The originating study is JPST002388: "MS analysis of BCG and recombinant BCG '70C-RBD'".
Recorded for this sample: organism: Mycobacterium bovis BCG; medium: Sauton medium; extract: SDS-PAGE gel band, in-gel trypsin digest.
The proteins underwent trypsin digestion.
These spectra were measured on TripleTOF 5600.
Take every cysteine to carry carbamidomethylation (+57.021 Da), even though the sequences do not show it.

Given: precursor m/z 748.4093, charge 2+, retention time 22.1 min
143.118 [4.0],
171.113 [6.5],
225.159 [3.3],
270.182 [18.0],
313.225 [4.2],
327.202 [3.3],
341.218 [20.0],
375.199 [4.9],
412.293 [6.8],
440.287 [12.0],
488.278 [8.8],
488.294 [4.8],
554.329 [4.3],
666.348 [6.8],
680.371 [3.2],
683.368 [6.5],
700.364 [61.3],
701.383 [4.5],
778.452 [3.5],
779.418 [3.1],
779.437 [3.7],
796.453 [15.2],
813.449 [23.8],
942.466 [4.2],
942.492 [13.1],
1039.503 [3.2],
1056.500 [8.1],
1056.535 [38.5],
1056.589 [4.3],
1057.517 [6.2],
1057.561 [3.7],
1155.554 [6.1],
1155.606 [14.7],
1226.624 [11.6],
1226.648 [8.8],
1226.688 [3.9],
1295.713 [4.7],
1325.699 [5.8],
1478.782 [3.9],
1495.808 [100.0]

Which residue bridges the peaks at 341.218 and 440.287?
Between the peaks lies a gap of 99.069, matching valine (V), for which the residue mass is 99.068.

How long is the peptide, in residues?
Peptide length = 14 residues.

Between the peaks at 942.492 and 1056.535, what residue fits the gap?
A gap of 114.043 fits asparagine (N), residue mass 114.043.

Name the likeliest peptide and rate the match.
GIVAVNELPDLAER
Reliability: almost certain, 99%

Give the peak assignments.
* 143.118 = a2
* 171.113 = b2
* 270.182 = b3
* 313.225 = a4
* 341.218 = b4
* 375.199 = y3
* 412.293 = a5
* 440.287 = b5
* 488.278 = y4
* 554.329 = b6
* 666.348 = b7-17
* 683.368 = b7
* 700.364 = y6
* 778.452 = b8-18
* 779.437 = b8-17
* 796.453 = b8
* 813.449 = y7
* 942.492 = y8
* 1039.503 = y9-17
* 1056.535 = y9
* 1155.606 = y10
* 1226.648 = y11
* 1325.699 = y12
* 1495.808 = parent

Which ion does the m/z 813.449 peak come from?
m/z: 813.449 | Ion: y7 | Description: the last 7 residues (LPDLAER), charge 1+